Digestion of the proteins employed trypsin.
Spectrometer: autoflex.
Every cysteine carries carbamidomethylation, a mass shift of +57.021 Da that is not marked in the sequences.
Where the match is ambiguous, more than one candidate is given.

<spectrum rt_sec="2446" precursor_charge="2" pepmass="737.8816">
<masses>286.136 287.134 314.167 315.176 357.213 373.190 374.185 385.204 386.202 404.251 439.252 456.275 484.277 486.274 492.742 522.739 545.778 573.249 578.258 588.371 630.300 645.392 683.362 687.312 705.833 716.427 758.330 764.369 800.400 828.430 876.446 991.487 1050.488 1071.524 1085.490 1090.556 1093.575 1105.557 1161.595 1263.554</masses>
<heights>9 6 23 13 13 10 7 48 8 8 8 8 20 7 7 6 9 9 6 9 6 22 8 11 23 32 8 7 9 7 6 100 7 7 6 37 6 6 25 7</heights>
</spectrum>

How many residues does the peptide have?
Peptide length = 15 residues.

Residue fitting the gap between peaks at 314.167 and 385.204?
That is a gap of 71.037, so it matches alanine (A) (residue mass 71.037).

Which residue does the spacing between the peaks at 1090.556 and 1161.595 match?
The distance between the peaks is 71.039, which fits the residue mass of alanine (A), 71.037.

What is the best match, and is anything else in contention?
VDVAVN(+0.98)CAGIAVASK
Certainty: very strong, 99%

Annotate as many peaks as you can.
[(314.167, "b3"), (357.213, "a4"), (385.204, "b4"), (404.251, "y4"), (484.277, "b5"), (545.778, "y11²⁺"), (588.371, "y6"), (645.392, "y7"), (716.427, "y8"), (876.446, "y9"), (991.487, "y10"), (1071.524, "b11"), (1090.556, "y11"), (1161.595, "y12")]

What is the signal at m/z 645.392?
The ion observed at m/z 645.392 is y7. It represents the last 7 residues (GIAVASK), charge 1+.

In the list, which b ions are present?
b3, b4, b5 and b11.